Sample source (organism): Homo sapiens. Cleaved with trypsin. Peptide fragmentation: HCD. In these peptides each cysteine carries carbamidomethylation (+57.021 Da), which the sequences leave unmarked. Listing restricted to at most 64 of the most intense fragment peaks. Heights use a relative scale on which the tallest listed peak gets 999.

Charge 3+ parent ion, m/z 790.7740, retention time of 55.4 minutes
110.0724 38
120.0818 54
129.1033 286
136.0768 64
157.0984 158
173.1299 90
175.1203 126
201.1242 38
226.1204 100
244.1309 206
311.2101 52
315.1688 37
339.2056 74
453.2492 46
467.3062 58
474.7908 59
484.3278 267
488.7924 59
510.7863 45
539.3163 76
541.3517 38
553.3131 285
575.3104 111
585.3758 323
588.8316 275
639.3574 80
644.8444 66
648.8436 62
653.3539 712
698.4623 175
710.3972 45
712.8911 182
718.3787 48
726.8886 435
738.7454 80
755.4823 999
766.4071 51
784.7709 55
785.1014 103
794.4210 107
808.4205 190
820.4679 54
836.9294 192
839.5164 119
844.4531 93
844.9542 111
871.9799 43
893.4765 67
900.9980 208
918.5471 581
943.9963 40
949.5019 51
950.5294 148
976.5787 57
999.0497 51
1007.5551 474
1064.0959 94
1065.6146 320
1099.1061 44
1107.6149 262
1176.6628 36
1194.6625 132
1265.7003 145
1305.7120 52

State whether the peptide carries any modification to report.
No, nothing to report.

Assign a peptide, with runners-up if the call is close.
GVSINVLRHEAEFYGITPLVR
Estimated confidence: high, 99%
Other possibilities: nothing close

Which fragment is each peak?
imm(H) 110.0724, imm(F) 120.0818, a2 129.1033, imm(Y) 136.0768, b2 157.0984, SI-CO internal 173.1299, y1 175.1203, SI internal 201.1242, b3-H2O 226.1204, b3 244.1309, SIN internal 315.1688, b4-H2O 339.2056, b5-H2O 453.2492, y4-NH3 467.3062, y4 484.3278, b9++ 488.7924, b10++ 553.3131, y5 585.3758, b11++ 588.8316, b12-NH3++ 644.8444, b12++ 653.3539, y6 698.4623, b13-NH3++ 718.3787, b13++ 726.8886, y19+++ 738.7454, y7 755.4823, y13++ 766.4071, p-H2O+++ 784.7709, p-NH3+++ 785.1014, b14++ 808.4205, b15++ 836.9294, b8 839.5164, y14++ 844.4531, y14++ 13C 844.9542, b16++ 893.4765, y15++ 900.9980, y8 918.5471, b17++ 943.9963, y16++ 950.5294, b9 976.5787, y17-NH3++ 999.0497, y17++ 1007.5551, y18++ 1064.0959, y9 1065.6146, y19-NH3++ 1099.1061, y19++ 1107.6149, b11 1176.6628, y10 1194.6625, y11 1265.7003, b12 1305.7120